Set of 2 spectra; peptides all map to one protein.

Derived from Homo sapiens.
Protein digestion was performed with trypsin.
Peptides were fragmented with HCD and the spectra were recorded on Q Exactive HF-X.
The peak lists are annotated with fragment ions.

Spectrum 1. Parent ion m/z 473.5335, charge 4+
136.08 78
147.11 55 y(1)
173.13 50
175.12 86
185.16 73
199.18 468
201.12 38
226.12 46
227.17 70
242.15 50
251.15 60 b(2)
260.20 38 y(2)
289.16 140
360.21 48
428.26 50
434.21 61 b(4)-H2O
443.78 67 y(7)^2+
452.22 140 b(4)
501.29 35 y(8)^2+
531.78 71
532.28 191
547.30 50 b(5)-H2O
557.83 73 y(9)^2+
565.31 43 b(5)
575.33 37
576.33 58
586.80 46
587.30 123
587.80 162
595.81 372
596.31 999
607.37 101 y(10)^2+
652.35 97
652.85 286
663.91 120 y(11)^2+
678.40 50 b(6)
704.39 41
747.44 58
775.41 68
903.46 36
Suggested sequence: HLNSILVLDLRDNKLK - near certain

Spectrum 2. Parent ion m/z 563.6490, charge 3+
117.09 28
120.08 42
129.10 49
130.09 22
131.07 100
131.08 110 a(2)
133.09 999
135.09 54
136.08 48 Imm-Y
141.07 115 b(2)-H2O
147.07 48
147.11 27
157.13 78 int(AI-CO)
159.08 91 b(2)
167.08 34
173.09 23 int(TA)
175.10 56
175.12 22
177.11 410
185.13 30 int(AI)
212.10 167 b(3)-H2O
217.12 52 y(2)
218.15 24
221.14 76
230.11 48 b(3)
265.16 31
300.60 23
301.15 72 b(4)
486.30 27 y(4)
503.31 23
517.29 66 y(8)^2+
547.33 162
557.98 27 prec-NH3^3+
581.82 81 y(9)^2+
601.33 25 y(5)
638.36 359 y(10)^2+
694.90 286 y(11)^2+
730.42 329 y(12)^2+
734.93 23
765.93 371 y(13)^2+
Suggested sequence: GTAAILEYLRDRIPT - near certain

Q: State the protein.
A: Leucine-rich repeat-containing protein 40 (LRRC40, Q9H9A6).

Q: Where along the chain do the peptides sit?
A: HLNSILVLDLRDNKLK (287-302), GTAAILEYLRDRIPT (588-602).

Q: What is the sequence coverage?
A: Covered: 31 of 602 residues = 5%.